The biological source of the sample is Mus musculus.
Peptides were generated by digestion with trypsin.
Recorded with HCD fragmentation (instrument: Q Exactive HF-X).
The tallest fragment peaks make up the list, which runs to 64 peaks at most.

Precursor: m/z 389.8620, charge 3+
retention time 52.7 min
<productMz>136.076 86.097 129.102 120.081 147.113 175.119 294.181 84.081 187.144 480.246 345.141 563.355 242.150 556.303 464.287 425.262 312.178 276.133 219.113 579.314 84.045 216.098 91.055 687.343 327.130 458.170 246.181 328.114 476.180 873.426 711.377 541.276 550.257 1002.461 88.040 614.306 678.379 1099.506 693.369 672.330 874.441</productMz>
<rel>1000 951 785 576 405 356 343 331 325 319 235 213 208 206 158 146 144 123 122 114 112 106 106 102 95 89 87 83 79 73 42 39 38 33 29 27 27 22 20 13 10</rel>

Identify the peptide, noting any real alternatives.
QSEMLVGEFK, probability 99%

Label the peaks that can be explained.
y(1) (147.113); y(2) (294.181); y(4) (480.246); y(5) (579.314); b(2) (216.098); b(3) (345.141); b(4) (476.180); y(1)-H2O (129.102); b(3)-H2O (327.130); b(3)-NH3 (328.114); b(4)-H2O (458.170); E-H2O immonium (84.045); K-NH3 immonium (84.081); L/I immonium (86.097); F immonium (120.081)

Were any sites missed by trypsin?
No site was missed.

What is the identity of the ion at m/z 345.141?
Assignment for m/z 345.141: b(3), i.e. the first 3 residues (QSE), charge 1+.

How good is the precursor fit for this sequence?
Calculated m/z: 389.8620; error: 0.0 ppm.

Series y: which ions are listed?
y1, y2, y4 and y5.